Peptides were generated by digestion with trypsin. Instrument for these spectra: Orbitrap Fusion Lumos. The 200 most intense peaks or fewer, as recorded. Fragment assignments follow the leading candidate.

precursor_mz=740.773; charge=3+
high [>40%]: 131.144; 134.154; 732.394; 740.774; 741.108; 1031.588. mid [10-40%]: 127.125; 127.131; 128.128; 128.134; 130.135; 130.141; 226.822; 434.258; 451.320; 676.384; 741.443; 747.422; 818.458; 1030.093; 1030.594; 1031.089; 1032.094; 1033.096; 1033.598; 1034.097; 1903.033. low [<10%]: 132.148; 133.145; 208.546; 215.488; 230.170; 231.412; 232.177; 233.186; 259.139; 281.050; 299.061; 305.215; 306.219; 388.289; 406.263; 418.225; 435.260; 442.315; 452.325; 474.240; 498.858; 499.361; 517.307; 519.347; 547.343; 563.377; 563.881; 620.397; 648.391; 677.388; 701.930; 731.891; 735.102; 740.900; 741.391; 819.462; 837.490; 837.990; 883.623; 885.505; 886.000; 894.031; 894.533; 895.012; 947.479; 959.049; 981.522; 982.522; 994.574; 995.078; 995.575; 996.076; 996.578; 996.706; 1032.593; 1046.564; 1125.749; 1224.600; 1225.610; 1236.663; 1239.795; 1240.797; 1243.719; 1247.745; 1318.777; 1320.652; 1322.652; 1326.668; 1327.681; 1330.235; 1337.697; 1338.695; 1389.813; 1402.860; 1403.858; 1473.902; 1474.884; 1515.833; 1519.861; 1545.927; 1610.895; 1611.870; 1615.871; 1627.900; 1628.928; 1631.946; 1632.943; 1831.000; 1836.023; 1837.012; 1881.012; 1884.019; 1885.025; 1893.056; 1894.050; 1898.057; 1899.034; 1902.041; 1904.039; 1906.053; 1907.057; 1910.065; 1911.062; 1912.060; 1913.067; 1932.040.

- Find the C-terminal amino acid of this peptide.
  Lysine [K].

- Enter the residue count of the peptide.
  Residue count: 11.

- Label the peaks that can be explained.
  y1+ at 451.320, y2+ at 883.623, y2++ at 442.315, y3+ at 996.706, y3++ at 498.858, y4+ at 1125.749, y4++ at 563.377, y5+ at 1239.795, y5++ at 620.397, y6+ at 1402.860, y6++ at 701.930, y7+ at 1473.902, y9++ at 837.490, y10++ at 894.031, b1+ at 434.258, b2+ at 547.343, b3+ at 676.384, b4+ at 747.422, b5+ at 818.458, b6+ at 981.522, b8+ at 1224.600, b9+ at 1337.697, b10++ at 885.505, b9-NH3+ at 1320.652, a1+ at 406.263, a2+ at 519.347, a3+ at 648.391, precursor-NH3+++ at 735.102, precursor+++ at 740.774, whole tag at 305.215, reporter at 127.125, reporter at 127.131, reporter at 128.128, reporter at 128.134, reporter at 130.135, reporter at 130.141, reporter at 131.144, reporter at 132.148, reporter at 133.145, reporter at 134.154, whole tag isotope at 306.219, b1+ isotope at 435.260, y1+ isotope at 452.325, y3++ isotope at 499.361, y4++ isotope at 563.881, b3+ isotope at 677.388, precursor+++ isotope at 741.108, precursor+++ 2nd isotope at 741.443, b5+ isotope at 819.462, y9++ isotope at 837.990, b10++ isotope at 886.000, y10++ isotope at 894.533, b6+ isotope at 982.522, b8+ isotope at 1225.610, y5+ isotope at 1240.797, b9+ isotope at 1338.695, y6+ isotope at 1403.858

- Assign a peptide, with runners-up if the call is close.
  [+304.2071]-EIEAAYNELK[+304.2071]K[+304.2071]
Certainty: 0.99

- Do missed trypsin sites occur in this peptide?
  It contains 1, located after K10.

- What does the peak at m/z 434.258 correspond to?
  mz=434.258; ion=b1+; description=the first residue (E), charge 1+